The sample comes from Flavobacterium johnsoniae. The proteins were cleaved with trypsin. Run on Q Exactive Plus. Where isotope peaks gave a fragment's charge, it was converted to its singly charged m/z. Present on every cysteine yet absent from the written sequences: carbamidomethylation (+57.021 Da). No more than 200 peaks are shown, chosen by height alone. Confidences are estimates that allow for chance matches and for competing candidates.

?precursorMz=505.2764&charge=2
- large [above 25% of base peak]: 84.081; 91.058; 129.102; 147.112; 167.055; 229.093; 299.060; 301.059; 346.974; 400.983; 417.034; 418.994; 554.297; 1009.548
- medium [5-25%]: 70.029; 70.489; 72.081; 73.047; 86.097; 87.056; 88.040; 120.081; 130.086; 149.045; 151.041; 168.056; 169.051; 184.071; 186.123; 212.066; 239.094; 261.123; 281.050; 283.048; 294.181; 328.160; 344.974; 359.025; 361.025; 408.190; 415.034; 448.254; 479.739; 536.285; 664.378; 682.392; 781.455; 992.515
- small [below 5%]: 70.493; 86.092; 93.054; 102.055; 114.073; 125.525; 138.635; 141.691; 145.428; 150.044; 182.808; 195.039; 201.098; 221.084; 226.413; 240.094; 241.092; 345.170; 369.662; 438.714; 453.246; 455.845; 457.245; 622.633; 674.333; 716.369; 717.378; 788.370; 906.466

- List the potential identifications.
  NNVKPYFK
Match probability: 99%

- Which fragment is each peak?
  y1 at 147.11 | y2 at 294.18 | y3 at 457.25 | y4 at 554.30 | y5 at 682.39 | y6 at 781.46 | y7(2+) at 448.25 | b2 at 229.09 | b3 at 328.16 | b6 at 716.37 | y1-H2O at 129.10 | y1-NH3 at 130.09 | b2-NH3 at 212.07 | b5-NH3 at 536.29 | a1 at 87.06 | a2 at 201.10 | parent at 1009.55 | int. PYF at 408.19 | immonium V at 72.08 | immonium K-NH3 at 84.08 | immonium F at 120.08

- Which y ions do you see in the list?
  y1, y2, y3, y4, y5, y6 and y7.

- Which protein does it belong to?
  Peptidase family M28 (SAMN05444388_103440, A0A1M5LFZ9), residues 81 to 88.